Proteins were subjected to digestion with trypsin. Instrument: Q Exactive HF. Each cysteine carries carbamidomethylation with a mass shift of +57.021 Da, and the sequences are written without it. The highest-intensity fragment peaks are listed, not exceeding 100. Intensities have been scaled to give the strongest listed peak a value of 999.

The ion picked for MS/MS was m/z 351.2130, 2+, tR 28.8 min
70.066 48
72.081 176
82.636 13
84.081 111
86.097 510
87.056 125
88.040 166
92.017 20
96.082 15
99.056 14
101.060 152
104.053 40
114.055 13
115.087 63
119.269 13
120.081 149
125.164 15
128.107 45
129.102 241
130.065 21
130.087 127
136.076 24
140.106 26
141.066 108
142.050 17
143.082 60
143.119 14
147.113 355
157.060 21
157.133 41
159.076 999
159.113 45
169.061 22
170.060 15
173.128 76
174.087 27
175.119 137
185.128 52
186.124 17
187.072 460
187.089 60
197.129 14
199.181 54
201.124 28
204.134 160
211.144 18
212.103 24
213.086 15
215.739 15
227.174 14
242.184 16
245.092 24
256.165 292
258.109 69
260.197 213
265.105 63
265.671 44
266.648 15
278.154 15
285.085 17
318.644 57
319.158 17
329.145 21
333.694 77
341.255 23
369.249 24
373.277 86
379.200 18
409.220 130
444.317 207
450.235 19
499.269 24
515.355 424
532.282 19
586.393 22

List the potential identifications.
DAAALIK
Est. probability: 99%

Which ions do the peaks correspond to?
159.076 → a2
86.097 → immonium L/I
187.072 → b2
515.355 → y5
147.113 → y1
256.165 → int(AAL)
129.102 → y1-18
260.197 → y2
444.317 → y4
88.040 → a1
130.087 → y1-17
84.081 → immonium K-17
373.277 → y3
258.109 → b3
115.087 → int(AA-28)
143.082 → int(AA)
199.181 → int(LI-28)
185.128 → int(AL)
157.133 → int(AL-28)
369.249 → int(AALI)
586.393 → y6
169.061 → b2-18
329.145 → b4
242.184 → y2-18
227.174 → int(LI)

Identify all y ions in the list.
y1, y2, y3, y4, y5 and y6.

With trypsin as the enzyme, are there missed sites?
No, none.

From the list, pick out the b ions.
b2, b3 and b4.